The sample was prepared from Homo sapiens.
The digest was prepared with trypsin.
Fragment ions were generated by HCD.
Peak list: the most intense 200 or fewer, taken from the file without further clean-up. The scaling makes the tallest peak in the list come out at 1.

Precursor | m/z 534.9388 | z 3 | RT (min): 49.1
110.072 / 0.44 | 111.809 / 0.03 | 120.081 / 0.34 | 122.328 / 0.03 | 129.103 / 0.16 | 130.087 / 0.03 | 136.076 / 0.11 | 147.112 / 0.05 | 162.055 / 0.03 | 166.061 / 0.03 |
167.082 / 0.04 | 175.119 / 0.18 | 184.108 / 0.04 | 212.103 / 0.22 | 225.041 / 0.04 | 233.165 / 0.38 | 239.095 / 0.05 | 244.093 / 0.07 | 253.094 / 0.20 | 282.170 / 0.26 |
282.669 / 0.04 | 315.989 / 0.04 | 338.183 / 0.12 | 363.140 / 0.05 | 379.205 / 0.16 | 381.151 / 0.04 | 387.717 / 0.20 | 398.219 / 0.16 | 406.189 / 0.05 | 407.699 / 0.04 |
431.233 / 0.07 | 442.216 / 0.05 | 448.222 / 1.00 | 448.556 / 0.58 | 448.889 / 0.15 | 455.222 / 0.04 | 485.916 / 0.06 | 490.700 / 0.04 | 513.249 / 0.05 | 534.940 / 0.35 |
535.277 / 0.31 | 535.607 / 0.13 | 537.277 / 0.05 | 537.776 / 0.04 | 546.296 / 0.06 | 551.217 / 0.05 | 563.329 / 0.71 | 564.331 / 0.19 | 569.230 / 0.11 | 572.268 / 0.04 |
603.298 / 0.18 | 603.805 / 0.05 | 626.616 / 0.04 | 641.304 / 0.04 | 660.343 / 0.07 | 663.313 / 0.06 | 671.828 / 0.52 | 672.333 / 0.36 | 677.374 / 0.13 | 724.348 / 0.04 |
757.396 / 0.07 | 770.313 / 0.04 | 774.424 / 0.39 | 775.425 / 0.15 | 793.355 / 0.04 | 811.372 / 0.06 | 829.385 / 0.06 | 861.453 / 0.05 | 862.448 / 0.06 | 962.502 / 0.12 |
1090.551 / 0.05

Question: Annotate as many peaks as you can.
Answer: 110.072 immonium H | 120.081 immonium F | 136.076 immonium Y | 175.119 y1+ | 184.108 internal PN-CO | 212.103 internal PN | 233.165 a2+ | 244.093 internal DQ | 253.094 internal HD | 282.170 y4++ | 282.669 y4++ iso1 | 338.183 y2+ | 379.205 y6-NH3++ | 381.151 internal HDQ | 387.717 y6++ | 398.219 b3+ | 406.189 b7-H2O++ | 431.233 y7++ | 448.222 y11+++ | 448.556 y11+++ iso1 | 448.889 y11+++ iso2 | 485.916 y12+++ | 513.249 b4+ | 534.940 precursor+++ | 535.277 precursor+++ iso1 | 535.607 precursor+++ iso2 | 537.277 y9-NH3++ | 537.776 y9-NH3++ iso1 | 563.329 y4+ | 564.331 y4+ iso1 | 603.298 y10++ | 603.805 y10++ iso1 | 641.304 b5+ | 660.343 y5-NH3+ | 663.313 y11-NH3++ | 671.828 y11++ | 672.333 y11++ iso1 | 677.374 y5+ | 724.348 b6-H2O+ | 757.396 y6-NH3+ | 774.424 y6+ | 775.425 y6+ iso1 | 811.372 b7-H2O+ | 829.385 b7+ | 861.453 y7+ | 962.502 y8+

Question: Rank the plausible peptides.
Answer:
- FIHDQTSPNPKYR (99%)